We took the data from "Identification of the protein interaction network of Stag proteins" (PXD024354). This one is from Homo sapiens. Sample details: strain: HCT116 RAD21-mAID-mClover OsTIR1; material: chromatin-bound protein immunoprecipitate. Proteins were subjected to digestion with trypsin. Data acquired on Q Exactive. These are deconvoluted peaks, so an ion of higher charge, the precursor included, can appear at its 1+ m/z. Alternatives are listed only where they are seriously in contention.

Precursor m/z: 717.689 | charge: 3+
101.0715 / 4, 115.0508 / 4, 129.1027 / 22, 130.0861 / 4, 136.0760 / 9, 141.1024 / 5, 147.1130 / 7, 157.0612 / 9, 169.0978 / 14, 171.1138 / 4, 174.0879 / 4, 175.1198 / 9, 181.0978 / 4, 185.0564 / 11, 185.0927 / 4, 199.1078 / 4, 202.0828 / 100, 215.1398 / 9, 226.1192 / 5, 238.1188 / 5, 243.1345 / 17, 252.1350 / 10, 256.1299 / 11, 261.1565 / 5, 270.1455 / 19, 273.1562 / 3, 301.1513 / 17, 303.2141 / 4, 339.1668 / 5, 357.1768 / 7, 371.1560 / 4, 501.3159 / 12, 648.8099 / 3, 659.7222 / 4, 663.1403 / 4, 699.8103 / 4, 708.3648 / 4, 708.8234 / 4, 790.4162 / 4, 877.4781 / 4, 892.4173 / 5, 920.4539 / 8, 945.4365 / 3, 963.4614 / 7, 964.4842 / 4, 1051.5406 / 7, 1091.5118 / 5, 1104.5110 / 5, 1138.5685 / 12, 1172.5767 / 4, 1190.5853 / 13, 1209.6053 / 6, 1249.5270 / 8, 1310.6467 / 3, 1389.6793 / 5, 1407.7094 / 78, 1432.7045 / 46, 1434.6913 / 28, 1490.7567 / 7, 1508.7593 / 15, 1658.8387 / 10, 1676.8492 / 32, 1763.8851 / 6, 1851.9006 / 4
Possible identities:
  SNVSSPATPTASSSSSTTPTRK, probability 0.99
Mods: none
Monoisotopic mass: 2150.0451 Da
Share of listed intensity explained: 65%
Bond coverage: 14 of 21
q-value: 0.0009
Protein match: TP53-binding protein 1 (TP53BP1, Q12888)
Location: 1631-1652
Order not fixed by the main ion series: S1-N2, P6-A7, S15-T18, P19-T20
Labelled peaks:
101.0715 / 4 (n/a), 115.0508 / 4 (n/a), 129.1027 / 22 (y1-H2O), 130.0861 / 4 (y1-NH3), 136.0760 / 9 (n/a), 141.1024 / 5 (PA-CO internal), 147.1130 / 7 (y1), 157.0612 / 9 (n/a), 169.0978 / 14 (PA internal), 171.1138 / 4 (TP-CO internal), 174.0879 / 4 (a2), 175.1198 / 9 (n/a), 181.0978 / 4 (TP-H2O internal), 185.0564 / 11 (b2-NH3), 185.0927 / 4 (SP internal), 199.1078 / 4 (TP internal), 202.0828 / 100 (b2), 215.1398 / 9 (n/a), 226.1192 / 5 (n/a), 238.1188 / 5 (SPA-H2O internal), 243.1345 / 17 (n/a), 252.1350 / 10 (PAT-H2O internal), 256.1299 / 11 (SPA internal), 261.1565 / 5 (n/a), 270.1455 / 19 (PAT internal), 273.1562 / 3 (a3), 301.1513 / 17 (b3), 303.2141 / 4 (y2), 339.1668 / 5 (n/a), 357.1768 / 7 (SPAT internal), 371.1560 / 4 (b4-NH3), 501.3159 / 12 (y4), 648.8099 / 3 (n/a), 659.7222 / 4 (n/a), 663.1403 / 4 (n/a), 699.8103 / 4 (n/a), 708.3648 / 4 (n/a), 708.8234 / 4 (n/a), 790.4162 / 4 (n/a), 877.4781 / 4 (y8), 892.4173 / 5 (n/a), 920.4539 / 8 (n/a), 945.4365 / 3 (n/a), 963.4614 / 7 (n/a), 964.4842 / 4 (n/a), 1051.5406 / 7 (y10), 1091.5118 / 5 (n/a), 1104.5110 / 5 (n/a), 1138.5685 / 12 (y11), 1172.5767 / 4 (n/a), 1190.5853 / 13 (n/a), 1209.6053 / 6 (y12), 1249.5270 / 8 (n/a), 1310.6467 / 3 (y13), 1389.6793 / 5 (n/a), 1407.7094 / 78 (y14), 1432.7045 / 46 (n/a), 1434.6913 / 28 (n/a), 1490.7567 / 7 (y15-H2O), 1508.7593 / 15 (y15), 1658.8387 / 10 (y17-H2O), 1676.8492 / 32 (y17), 1763.8851 / 6 (y18), 1851.9006 / 4 (n/a)